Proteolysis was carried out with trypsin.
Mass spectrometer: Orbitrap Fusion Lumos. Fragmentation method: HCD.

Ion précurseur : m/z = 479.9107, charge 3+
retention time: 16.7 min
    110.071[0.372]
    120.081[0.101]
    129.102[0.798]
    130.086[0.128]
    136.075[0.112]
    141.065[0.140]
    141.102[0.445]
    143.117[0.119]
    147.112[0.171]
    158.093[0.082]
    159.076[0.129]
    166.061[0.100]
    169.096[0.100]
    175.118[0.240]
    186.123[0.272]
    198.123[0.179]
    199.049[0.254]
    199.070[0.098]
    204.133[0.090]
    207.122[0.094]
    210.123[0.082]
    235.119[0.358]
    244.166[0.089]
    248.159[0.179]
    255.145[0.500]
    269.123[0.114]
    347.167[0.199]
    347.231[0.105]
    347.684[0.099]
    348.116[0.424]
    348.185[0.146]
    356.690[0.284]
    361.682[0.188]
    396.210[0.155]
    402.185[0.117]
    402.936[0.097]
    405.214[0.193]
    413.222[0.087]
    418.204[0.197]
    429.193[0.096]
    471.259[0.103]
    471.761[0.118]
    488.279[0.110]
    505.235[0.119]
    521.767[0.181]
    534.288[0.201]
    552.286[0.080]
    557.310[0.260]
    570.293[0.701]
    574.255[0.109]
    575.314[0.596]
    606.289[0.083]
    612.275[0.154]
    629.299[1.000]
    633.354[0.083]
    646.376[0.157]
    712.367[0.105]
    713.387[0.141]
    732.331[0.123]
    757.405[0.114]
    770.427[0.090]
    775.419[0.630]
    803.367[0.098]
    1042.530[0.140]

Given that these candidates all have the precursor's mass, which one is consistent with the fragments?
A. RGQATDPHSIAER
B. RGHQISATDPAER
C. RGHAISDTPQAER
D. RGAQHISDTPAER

A = RGQATDPHSIAER.

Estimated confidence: 99%
Annotation: 110.071 -> imm(H), 158.093 -> y1-17, 175.118 -> y1, 347.684 -> y6-18^2+, 356.690 -> y6^2+, 396.210 -> y7-18^2+, 405.214 -> y7^2+, 413.222 -> b4, 471.259 -> y4-17, 488.279 -> y4, 557.310 -> y5-18, 575.314 -> y5, 612.275 -> b6-17, 629.299 -> b6, 712.367 -> y6